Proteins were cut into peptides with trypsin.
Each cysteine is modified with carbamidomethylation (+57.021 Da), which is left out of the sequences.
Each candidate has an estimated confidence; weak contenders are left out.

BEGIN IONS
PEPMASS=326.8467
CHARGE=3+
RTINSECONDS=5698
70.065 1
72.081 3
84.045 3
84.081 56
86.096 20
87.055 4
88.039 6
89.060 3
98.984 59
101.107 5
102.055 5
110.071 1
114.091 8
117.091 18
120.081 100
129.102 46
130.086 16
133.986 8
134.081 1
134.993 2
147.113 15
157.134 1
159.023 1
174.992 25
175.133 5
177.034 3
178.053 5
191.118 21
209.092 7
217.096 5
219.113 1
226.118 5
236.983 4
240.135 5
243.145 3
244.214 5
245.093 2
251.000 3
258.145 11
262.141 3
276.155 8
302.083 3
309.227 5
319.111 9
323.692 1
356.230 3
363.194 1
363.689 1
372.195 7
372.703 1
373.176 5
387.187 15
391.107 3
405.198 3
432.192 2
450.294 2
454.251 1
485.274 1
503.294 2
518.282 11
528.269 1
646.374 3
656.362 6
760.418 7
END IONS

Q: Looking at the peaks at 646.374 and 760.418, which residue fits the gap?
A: The match is asparagine (N): gap 114.044, residue mass 114.043.

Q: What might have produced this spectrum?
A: AFNKIEEK (0.99)

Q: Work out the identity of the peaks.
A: 84.045 [immonium E-H2O] | 84.081 [immonium K-NH3] | 86.096 [immonium L/I] | 87.055 [immonium N] | 101.107 [immonium K] | 102.055 [immonium E] | 120.081 [immonium F] | 129.102 [y1-H2O] | 130.086 [y1-NH3] | 147.113 [y1] | 191.118 [a2] | 219.113 [b2] | 243.145 [int NK] | 258.145 [y2-H2O] | 276.155 [y2] | 323.692 [y5++] | 356.230 [int NKI] | 387.187 [y3-H2O] | 405.198 [y3] | 454.251 [y7++] | 485.274 [int NKIE] | 518.282 [y4] | 646.374 [y5] | 760.418 [y6]

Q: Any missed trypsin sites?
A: Missed after K4; count 1.